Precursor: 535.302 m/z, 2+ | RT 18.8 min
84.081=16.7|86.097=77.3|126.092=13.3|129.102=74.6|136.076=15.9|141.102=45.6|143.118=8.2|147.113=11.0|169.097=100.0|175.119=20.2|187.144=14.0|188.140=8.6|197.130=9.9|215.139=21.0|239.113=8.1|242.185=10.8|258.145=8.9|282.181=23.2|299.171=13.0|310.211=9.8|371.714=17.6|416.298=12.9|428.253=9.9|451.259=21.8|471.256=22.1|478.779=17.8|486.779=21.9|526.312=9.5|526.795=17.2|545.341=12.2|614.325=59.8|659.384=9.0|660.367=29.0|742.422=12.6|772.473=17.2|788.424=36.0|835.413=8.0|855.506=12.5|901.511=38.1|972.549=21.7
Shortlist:
1) PALQDELRK, probability 99%
Theoretical neutral mass: 1068.5928 Da | Explained intensity: 61% | Cleavages seen: 7 of 8 | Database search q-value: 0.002 | From protein: Fructose-bisphosphate aldolase (PSYICH_LOCUS3347, A0A9P0G9X2) | Position in protein: 10-18 | Termini: one end was not made by the enzyme | Stretches of unproven order: L7-R8
Ion assignments:
mz,ion
147.11,y1
416.30,y3
545.34,y4
660.37,y5
788.42,y6
901.51,y7
451.26,y7²⁺
972.55,y8
486.78,y8²⁺
169.10,b2
282.18,b3
129.10,y1-H2O
141.10,a2
526.80,parent-NH3²⁺
84.08,Imm-K-NH3
86.10,Imm-L/I

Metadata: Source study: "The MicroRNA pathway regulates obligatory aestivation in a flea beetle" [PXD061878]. Sampled organism(s): Psylliodes chrysocephalus. The sample: material: whole body, adult females (pool of 4). The proteins were cleaved with trypsin. The instrument was Q Exactive, and the fragmentation method was HCD.